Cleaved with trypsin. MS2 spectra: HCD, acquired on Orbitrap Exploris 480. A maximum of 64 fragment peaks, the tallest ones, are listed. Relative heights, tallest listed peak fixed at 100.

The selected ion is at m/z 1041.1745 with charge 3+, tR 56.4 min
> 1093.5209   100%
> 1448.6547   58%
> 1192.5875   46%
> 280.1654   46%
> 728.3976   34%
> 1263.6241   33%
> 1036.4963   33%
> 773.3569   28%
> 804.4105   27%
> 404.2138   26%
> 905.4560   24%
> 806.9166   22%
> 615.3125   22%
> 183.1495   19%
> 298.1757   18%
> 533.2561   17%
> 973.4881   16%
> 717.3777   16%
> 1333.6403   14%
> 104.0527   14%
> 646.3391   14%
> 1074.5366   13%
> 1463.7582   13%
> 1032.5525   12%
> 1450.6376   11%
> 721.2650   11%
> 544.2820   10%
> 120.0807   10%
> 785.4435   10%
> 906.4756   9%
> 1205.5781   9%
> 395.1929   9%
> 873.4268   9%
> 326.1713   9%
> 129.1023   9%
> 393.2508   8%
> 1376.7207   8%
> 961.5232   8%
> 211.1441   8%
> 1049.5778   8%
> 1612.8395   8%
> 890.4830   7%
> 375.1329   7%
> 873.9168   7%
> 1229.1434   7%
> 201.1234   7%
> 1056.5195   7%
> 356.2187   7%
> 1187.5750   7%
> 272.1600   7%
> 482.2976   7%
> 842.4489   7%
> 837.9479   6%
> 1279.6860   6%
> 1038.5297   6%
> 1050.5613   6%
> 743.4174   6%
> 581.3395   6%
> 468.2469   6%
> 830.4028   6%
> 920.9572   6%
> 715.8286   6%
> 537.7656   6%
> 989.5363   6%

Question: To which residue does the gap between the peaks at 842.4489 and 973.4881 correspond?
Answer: Spacing 131.0392 -> methionine (M), residue mass 131.0405.

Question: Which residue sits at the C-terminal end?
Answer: Lysine, K.

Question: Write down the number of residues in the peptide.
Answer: Its length is 32 residues.

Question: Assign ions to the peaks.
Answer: 104.0527 (Imm-M) | 120.0807 (Imm-F) | 129.1023 (y1-H2O) | 183.1495 (int(PI-CO)) | 201.1234 (int(IS)) | 211.1441 (int(PI)) | 272.1600 (int(SLA)) | 280.1654 (int(PIS-H2O)) | 298.1757 (int(PIS)) | 326.1713 (int(PEV)) | 375.1329 (int(MGAD)) | 404.2138 (y4) | 468.2469 (int(PEVAA)) | 482.2976 (int(PISLA)) | 533.2561 (y5) | 544.2820 (b5) | 615.3125 (b6) | 646.3391 (y6) | 717.3777 (y7) | 728.3976 (b7) | 804.4105 (y8) | 842.4489 (b9) | 905.4560 (y9) | 973.4881 (b10) | 1036.4963 (y10) | 1056.5195 (b11-H2O) | 1074.5366 (b11) | 1093.5209 (y11) | 1192.5875 (y12) | 1205.5781 (b12) | 1263.6241 (y13) | 1333.6403 (b14) | 1376.7207 (y14) | 1448.6547 (b15)

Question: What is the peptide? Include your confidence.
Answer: FPEVAAIGGMTMGADPISLAVGMTSALEGAEK (0.85)
Likely co-fragmented peptide: ATTMPLVFQSRDWTHGVYVGATMGSEMTAAAFGNIGQVR, charge 4, m/z 1040.26; its peaks: 743.4174 (y7) | 890.4830 (y8) | 961.5232 (y9) | 1032.5525 (y10)